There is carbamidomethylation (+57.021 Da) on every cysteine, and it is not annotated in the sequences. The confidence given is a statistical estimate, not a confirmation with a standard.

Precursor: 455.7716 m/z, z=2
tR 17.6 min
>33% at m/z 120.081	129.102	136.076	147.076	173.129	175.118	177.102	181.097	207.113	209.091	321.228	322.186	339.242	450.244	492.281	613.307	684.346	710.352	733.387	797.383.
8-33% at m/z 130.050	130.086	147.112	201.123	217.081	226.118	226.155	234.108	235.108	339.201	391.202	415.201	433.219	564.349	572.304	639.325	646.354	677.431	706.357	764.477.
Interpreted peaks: 147.076: y1 +Q | 234.108: y2 +S | 572.304: y5 +PQL | 226.155: b2 +KP | 339.242: b3 +I | 564.349: b5 +PQ | 677.431: b6 +L | 130.050: y1-NH3 | 217.081: y2-NH3 | 321.228: b3-H2O | 339.201: internal IPQ
Sequences that fit:
- KPIPQLSQ [0.98]
Calculated mass: 909.5284 Da
Mass error: +0.3 ppm
Matched intensity: 21%
Cleavages seen: 5 of 7
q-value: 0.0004

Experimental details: Proteolytic enzyme: trypsin. Fragmentation | HCD.